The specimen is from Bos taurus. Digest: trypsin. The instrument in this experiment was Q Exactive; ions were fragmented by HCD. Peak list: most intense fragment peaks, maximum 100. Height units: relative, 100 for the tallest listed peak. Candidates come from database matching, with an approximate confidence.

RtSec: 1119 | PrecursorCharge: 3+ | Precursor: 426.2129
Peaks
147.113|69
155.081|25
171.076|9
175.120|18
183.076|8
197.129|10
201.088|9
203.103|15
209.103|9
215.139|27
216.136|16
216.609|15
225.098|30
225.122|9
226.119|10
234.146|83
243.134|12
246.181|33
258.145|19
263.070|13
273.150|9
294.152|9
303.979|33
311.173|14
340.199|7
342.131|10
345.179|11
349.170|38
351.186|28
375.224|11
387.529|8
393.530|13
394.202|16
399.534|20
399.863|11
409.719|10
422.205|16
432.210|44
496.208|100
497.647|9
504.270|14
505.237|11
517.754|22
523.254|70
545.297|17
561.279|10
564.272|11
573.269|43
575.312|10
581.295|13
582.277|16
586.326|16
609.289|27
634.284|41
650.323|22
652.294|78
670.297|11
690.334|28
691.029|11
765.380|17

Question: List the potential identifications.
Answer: IETDKEN[Deamidated]AEVK, 95%

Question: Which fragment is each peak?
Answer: y1+ = 147.113, y2+ = 246.181, y3+ = 375.224, y5+ = 561.279, y6+ = 690.334, y7++ = 409.719, y9++ = 517.754, y10++ = 582.277, b2+ = 243.134, b5++ = 294.152, y10-H2O++ = 573.269, b2-H2O+ = 225.122, a2+ = 215.139, internal TDK = 345.179

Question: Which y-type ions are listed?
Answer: y1, y2, y3, y5, y6, y7, y9 and y10.

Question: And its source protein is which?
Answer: Kinectin 1 (KTN1, A0AAA9SFW6), residues 273 to 283.

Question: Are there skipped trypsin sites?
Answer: 1, C-terminal to K5.